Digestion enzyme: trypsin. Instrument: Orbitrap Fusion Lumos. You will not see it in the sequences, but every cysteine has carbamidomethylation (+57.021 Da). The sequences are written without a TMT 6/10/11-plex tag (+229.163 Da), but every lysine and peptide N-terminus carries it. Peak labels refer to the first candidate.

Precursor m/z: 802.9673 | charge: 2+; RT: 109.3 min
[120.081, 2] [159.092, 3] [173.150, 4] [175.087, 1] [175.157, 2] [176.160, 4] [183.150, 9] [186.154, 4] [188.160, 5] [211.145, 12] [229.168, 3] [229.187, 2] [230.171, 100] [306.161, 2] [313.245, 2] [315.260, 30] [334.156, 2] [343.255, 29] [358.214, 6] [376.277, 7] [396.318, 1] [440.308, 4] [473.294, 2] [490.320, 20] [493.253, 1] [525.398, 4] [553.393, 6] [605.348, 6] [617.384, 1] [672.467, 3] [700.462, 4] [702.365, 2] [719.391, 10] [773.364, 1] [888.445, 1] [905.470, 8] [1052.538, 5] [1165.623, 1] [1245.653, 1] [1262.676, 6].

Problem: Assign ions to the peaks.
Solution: y1+ +K 376.277, y2+ +N 490.320, y3+ +D 605.348, y4+ +N 719.391, y5+ +W 905.470, y6+ +F 1052.538, y7+ +L 1165.623, y8+ +P 1262.676, b1+ +L 343.255, b2+ +P 440.308, b3+ +L 553.393, b4+ +F 700.462, y2-NH3+ 473.294, y4-NH3+ 702.365, y5-NH3+ 888.445, y8-NH3+ 1245.653, a1+ 315.260, a3+ 525.398, a4+ 672.467, int. PL-CO 183.150, int. PL 211.145, int. FW-CO 306.161, int. FW 334.156, int. PLF 358.214, int. PLFWND 773.364, immonium F 120.081, immonium W 159.092, intact tag 230.171

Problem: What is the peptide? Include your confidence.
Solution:
1. LPLFWNDNK, confident, 99%

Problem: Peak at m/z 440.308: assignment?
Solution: Assignment for m/z 440.308: b2+, i.e. the first 2 residues (LP), charge 1+.